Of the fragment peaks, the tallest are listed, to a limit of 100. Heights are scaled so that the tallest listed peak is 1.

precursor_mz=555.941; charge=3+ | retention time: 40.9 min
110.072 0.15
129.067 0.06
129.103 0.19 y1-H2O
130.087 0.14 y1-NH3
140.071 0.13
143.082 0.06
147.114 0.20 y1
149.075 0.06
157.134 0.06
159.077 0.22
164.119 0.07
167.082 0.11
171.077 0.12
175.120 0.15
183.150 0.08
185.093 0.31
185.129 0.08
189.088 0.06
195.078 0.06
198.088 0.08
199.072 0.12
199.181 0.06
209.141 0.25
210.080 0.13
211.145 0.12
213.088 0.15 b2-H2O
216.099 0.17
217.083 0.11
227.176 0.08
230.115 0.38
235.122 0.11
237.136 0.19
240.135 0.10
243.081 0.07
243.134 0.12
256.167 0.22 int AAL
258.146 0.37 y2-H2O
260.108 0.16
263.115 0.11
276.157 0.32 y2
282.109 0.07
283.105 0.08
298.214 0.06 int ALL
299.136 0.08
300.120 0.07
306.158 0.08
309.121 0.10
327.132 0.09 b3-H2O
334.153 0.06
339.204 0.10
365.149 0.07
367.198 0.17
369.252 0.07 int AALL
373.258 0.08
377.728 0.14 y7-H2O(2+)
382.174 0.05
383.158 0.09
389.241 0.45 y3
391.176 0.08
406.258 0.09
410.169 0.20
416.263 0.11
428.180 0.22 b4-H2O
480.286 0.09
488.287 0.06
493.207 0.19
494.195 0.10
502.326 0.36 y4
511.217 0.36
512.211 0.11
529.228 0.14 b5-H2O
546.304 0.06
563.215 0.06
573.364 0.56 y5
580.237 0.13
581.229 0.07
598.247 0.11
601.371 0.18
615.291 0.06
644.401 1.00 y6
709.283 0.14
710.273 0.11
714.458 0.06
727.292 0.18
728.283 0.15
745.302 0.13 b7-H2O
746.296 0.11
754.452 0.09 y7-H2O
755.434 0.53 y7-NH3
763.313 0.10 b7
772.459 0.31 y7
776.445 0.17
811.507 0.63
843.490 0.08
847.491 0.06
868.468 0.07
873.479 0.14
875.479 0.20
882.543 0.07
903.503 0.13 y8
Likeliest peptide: ETNTTSQ[Deamidated]MQAALLEK [secure]
Modifications: deamidation on Q7 | Molecular formula: C68H116N18O28S | Measured neutral mass: 1664.801 Da

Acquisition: Derived from Homo sapiens. Digest: trypsin. How were the ions fragmented? By HCD.